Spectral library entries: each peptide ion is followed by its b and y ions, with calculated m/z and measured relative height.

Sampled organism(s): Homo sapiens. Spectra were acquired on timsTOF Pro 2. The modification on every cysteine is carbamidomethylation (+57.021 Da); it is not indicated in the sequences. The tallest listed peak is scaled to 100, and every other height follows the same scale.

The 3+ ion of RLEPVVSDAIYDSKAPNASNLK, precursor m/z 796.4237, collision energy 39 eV
448.745 / 92% "b8²⁺"
461.272 / 31% "y4"
484.264 / 36% "b9²⁺"
515.288 / 73% "y10²⁺"
572.801 / 31% "y11²⁺"
595.356 / 74% "b5"
743.405 / 99% "y7"
896.484 / 16% "b8"
967.521 / 32% "b9"
1064.537 / 100% "b20²⁺"
1121.079 / 93% "b21²⁺"
1144.596 / 31% "y11"
1307.659 / 28% "y12"
1358.695 / 16% "b12"
1420.743 / 16% "y13"

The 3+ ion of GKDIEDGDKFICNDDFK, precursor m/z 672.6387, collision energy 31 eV
294.181 / 37% "y2"
301.151 / 35% "b3"
358.167 / 10% "b7²⁺"
409.208 / 40% "y3"
414.235 / 23% "b4"
524.235 / 44% "y4"
529.734 / 49% "y8²⁺"
543.277 / 65% "b5"
553.262 / 100% "b10²⁺"
593.782 / 25% "y9²⁺"
609.804 / 61% "b11²⁺"
638.278 / 44% "y5"
658.304 / 29% "b6"
679.806 / 74% "y11²⁺"
689.819 / 86% "b12²⁺"
737.319 / 84% "y12²⁺"
798.309 / 60% "y6"
801.841 / 72% "y13²⁺"
858.383 / 90% "y14²⁺"
861.867 / 29% "b15²⁺"
911.393 / 47% "y7"
915.896 / 68% "y15²⁺"
935.402 / 46% "b16²⁺"
958.448 / 11% "b9"
1058.461 / 22% "y8"
1105.516 / 10% "b10"
1186.556 / 53% "y9"
1218.600 / 41% "b11"
1301.583 / 25% "y10"

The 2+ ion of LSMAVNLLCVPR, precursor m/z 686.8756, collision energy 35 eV
272.172 / 46% "y2"
332.164 / 74% "b3"
371.240 / 46% "y3"
403.201 / 34% "b4"
502.269 / 24% "b5"
531.271 / 99% "y4"
616.312 / 13% "b6"
644.355 / 35% "y5"
757.439 / 100% "y6"
871.482 / 44% "y7"
970.550 / 60% "y8"
1041.587 / 12% "y9"
1172.628 / 12% "y10"
1259.660 / 11% "y11"